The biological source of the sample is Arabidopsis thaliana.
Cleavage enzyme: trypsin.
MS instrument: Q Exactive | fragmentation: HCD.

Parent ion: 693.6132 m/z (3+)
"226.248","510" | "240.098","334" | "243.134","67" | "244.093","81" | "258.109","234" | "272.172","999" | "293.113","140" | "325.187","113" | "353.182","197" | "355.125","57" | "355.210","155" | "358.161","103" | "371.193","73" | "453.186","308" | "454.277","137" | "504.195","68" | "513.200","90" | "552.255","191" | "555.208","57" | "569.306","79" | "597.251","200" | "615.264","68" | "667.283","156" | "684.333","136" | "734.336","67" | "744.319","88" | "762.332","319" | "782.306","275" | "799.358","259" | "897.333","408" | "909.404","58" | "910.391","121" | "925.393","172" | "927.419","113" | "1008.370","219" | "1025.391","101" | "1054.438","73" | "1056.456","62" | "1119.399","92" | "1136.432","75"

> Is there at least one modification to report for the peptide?
Yes, the peptide bears phosphorylation on T14.

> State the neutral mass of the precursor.
Neutral mass: 2077.818 Da; formula: (m/z − 1.00728) × 3.

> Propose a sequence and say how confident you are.
EQIEDFYEQDDDVT[+79.9663]PR (99%)

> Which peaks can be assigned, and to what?
240.098 -> b2-H2O; 243.134 -> int IE; 244.093 -> int QD; 258.109 -> b2; 272.172 -> y2; 293.113 -> int YE; 353.182 -> b3-H2O; 355.210 -> y3-H3PO4; 358.161 -> int IED; 371.193 -> b3; 453.186 -> y3; 454.277 -> y4-H3PO4; 504.195 -> y8-H2O++; 513.200 -> y8++; 552.255 -> y4; 555.208 -> int EDFY; 569.306 -> y5-H3PO4; 597.251 -> b5-H2O; 615.264 -> b5; 667.283 -> y5; 684.333 -> y6-H3PO4; 734.336 -> a6; 744.319 -> b6-H2O; 762.332 -> b6; 782.306 -> y6; 799.358 -> y7-H3PO4; 897.333 -> y7; 925.393 -> b7; 927.419 -> y8-H3PO4; 1008.370 -> y8-NH3; 1025.391 -> y8; 1054.438 -> b8; 1056.456 -> y9-H3PO4; 1136.432 -> y9-H2O

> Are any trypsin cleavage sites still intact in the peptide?
Missed sites: 0.

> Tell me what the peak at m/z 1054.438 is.
m/z 1054.438 is b8: the first 8 residues (EQIEDFYE), charge 1+.

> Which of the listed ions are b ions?
b2, b3, b5, b6, b7 and b8.